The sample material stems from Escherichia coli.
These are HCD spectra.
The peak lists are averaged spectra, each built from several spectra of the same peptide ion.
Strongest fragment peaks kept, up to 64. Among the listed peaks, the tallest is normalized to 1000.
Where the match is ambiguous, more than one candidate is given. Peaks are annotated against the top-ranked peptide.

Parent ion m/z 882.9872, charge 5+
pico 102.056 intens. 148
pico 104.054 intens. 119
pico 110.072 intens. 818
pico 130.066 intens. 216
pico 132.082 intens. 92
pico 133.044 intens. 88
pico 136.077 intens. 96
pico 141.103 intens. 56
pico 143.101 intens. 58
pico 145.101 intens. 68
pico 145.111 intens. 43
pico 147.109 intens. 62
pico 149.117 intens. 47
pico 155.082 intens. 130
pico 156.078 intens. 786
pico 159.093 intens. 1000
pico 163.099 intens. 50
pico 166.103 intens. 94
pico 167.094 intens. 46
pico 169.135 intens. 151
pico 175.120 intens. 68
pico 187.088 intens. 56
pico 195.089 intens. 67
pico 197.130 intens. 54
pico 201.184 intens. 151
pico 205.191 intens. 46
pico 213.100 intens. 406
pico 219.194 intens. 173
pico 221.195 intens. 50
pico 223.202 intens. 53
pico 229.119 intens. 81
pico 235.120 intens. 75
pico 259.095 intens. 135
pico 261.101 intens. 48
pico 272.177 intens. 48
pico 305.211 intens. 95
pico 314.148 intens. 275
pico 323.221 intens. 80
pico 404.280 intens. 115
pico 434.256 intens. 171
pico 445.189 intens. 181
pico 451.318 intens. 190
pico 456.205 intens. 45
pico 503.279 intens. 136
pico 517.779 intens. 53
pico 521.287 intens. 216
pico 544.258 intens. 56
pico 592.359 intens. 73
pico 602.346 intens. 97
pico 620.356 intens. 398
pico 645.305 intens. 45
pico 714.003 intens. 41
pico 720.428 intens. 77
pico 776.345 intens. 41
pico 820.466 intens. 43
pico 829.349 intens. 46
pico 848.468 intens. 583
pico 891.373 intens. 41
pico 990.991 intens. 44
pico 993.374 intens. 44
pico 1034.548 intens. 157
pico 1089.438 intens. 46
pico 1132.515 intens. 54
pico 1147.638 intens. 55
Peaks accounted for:
m/z 102.06: Imm-E
m/z 104.05: Imm-M
m/z 110.07: Imm-H
m/z 133.04: Imm-C(cam)
m/z 156.08: y1
m/z 159.09: Imm-W
m/z 169.14: int PV-CO
m/z 195.09: y2-H2O
m/z 197.13: int PV
m/z 213.10: y2
m/z 229.12: int VE
m/z 235.12: int HP
m/z 259.10: int EE
m/z 305.21: cleaved tag
m/z 314.15: y3
m/z 434.26: b1
m/z 445.19: y4
m/z 503.28: b2-H2O
m/z 521.29: b2
m/z 544.26: y5
m/z 592.36: a3
m/z 602.35: b3-H2O
m/z 620.36: b3
m/z 645.31: y6
m/z 714.00: b15+++
m/z 776.35: y7
m/z 820.47: a5
m/z 829.35: y15++
m/z 848.47: b5
m/z 891.37: y8
m/z 1034.55: b6
m/z 1132.52: y10
m/z 1147.64: b7
Rank 1: [iTRAQ8plex]-ESVVEWLMTNHPHDC[Carbamidomethyl]PVC[Carbamidomethyl]EEGGNC[Carbamidomethyl]HLQDMTVMTGH (confidence 0.99)
Intensity explained: 73% | Source protein: NADH-quinone oxidoreductase subunit G (nuoG, P33602) | Location: 89-123 | Organism: Escherichia coli | Order not fixed by the main ion series: V4-E5, M8-C15, P16-E20, G21-H25, L26-Q27